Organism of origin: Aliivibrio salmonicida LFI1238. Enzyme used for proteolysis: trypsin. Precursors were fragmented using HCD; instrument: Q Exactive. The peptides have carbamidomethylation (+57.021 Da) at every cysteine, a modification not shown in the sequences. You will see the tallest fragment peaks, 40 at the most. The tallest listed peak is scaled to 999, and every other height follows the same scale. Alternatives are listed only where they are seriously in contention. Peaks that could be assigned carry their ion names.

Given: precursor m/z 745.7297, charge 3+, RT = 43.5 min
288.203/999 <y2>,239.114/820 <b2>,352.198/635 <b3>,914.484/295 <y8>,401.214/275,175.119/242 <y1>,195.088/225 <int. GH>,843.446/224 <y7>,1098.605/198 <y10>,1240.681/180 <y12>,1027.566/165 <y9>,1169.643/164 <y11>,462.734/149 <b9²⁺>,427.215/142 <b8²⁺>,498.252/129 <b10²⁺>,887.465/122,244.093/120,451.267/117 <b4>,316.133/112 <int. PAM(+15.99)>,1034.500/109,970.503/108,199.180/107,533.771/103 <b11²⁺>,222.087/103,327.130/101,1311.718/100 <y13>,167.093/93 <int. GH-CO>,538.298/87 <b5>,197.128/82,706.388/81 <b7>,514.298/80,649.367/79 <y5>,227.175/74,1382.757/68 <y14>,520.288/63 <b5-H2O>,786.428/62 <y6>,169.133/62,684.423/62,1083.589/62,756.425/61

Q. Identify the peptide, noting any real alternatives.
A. THLVSPAM(+15.99)AAAAAIAGHFVDIR
P(correct): 99%

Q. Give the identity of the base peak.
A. What appears at m/z 288.203 is y2, namely the last 2 residues (IR), charge 1+.

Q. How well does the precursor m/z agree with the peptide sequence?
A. Computed m/z 745.7283, giving +1.9 ppm error.

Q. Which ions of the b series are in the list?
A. b2, b3, b4, b5, b7, b8, b9, b10 and b11.